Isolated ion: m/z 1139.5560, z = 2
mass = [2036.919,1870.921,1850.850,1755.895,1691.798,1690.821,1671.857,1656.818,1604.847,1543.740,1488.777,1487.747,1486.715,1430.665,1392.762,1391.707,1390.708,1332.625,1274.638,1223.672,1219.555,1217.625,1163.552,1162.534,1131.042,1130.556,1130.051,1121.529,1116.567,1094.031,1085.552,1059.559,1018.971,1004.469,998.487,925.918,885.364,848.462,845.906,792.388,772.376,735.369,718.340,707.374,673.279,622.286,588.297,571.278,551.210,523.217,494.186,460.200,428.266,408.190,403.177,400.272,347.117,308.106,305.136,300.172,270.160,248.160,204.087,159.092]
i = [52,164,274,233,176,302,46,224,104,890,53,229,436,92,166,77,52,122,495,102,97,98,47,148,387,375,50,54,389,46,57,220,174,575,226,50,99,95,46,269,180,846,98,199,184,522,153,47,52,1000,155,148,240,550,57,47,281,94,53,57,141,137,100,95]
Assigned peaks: 248.160 y2, 408.190 y3, 523.217 y4, 622.286 y5, 848.462 y7, 1059.559 y9, 1116.567 y10, 1217.625 y11, 1274.638 y12, 1486.715 y14, 1690.821 y16, 845.906 y16^2, 1850.850 y17, 925.918 y17^2, 2036.919 y18, 1018.971 y18^2, 428.266 b3, 588.297 b4, 735.369 b5, 792.388 b6, 1004.469 b8, 1162.534 b10, 1219.555 b11, 1430.665 b13, 1543.740 b14, 772.376 b14^2, 1656.818 b15, 1755.895 b16, 1870.921 b17, 571.278 b4-NH3, 718.340 b5-NH3, 400.272 a3, 707.374 a5, 1130.556 p-H2O^2, 1131.042 p-NH3^2, 300.172 internal-IW, 308.106 internal-C[Carbamidomethyl]F, 347.117 internal-WC[Carbamidomethyl], 460.200 internal-IWC[Carbamidomethyl], 494.186 internal-WC[Carbamidomethyl]F, 551.210 internal-WC[Carbamidomethyl]FG, 159.092 immonium W
Call: KIWC[Carbamidomethyl]FGPDGTGPNILVDC[Carbamidomethyl]TK
ID confidence: high, 99%
Error: +2.3 ppm
Bond coverage: 15 of 19
Taxon: Psylliodes chrysocephalus
Precursor neutral mass: 2277.097 Da
Residues whose order the peaks leave open: K1-I2, P7-D8, P12-N13, T19-K20

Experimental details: Origin (species): Psylliodes chrysocephalus. Recorded for this sample: material: whole body, adult females (pool of 4). The peptides come from proteins digested with trypsin. MS/MS on Q Exactive, fragmentation by HCD.